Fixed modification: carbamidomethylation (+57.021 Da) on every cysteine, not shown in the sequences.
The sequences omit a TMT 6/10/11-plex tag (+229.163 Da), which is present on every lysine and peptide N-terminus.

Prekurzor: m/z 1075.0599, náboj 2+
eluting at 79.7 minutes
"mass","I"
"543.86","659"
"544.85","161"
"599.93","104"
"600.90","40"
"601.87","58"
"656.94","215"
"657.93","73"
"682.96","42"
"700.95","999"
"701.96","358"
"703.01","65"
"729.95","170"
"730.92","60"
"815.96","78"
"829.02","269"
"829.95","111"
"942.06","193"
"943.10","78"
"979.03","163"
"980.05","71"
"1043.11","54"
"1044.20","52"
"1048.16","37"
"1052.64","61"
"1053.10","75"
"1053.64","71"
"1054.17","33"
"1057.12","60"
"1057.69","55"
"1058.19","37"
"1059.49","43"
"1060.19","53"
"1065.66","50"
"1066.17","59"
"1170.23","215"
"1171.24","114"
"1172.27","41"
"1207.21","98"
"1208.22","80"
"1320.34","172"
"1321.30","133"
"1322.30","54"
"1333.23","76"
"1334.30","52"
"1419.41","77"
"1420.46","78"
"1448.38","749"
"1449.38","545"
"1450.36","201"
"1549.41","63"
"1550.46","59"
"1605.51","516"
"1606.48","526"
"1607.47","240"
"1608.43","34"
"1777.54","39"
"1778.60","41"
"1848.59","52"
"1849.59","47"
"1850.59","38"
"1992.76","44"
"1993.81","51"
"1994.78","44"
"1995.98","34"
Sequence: AAGDWVLEVYDTPSQLR (prob. 0.99)
Modifications: only the fixed ones | Calculated monoisotopic mass: 2148.1054 Da | Precursor error: -0.1 ppm | Matched intensity: 81% | Cleavages seen: 10 of 16 | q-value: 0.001 | Protein match: Proprotein convertase subtilisin/kexin type 5 (PCSK5, Q92824) | Residues: 564-580 | Measured neutral mass: 2148.105 Da | Order not shown by the fragments: G3-D4, E8-V9, P13-R17
Fragment annotation:
m/z 599.93: y5
m/z 700.95: y6
m/z 815.96: y7
m/z 979.03: y8
m/z 1207.21: y10
m/z 1320.34: y11
m/z 1419.41: y12
m/z 1605.51: y13
m/z 1777.54: y15
m/z 1848.59: y16
m/z 543.86: b4
m/z 729.95: b5
m/z 829.02: b6
m/z 942.06: b7
m/z 1170.23: b9
m/z 1333.23: b10
m/z 1448.38: b11
m/z 1549.41: b12
m/z 682.96: y6-H2O
m/z 1060.19: y9-H2O
m/z 1053.10: b8-H2O
m/z 1043.11: a8
m/z 1065.66: p-H2O²⁺
m/z 544.85: b4 isotope
m/z 600.90: y5 isotope
m/z 701.96: y6 isotope
m/z 730.92: b5 isotope
m/z 829.95: b6 isotope
m/z 943.10: b7 isotope
m/z 980.05: y8 isotope
m/z 1171.24: b9 isotope
m/z 1208.22: y10 isotope
m/z 1321.30: y11 isotope
m/z 1334.30: b10 isotope
m/z 1449.38: b11 isotope
m/z 1550.46: b12 isotope
m/z 1606.48: y13 isotope
m/z 1778.60: y15 isotope
m/z 1849.59: y16 isotope

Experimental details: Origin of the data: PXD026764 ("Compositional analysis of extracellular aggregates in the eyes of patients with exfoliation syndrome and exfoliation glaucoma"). Sample species: Homo sapiens. The sample: material: lens capsule; fraction: 23% acetonitrile elution step. The digest was prepared with trypsin. The instrument in this experiment was Orbitrap Fusion; ions were fragmented by CID. MS2 resolution: low (0.5 m/z tolerance).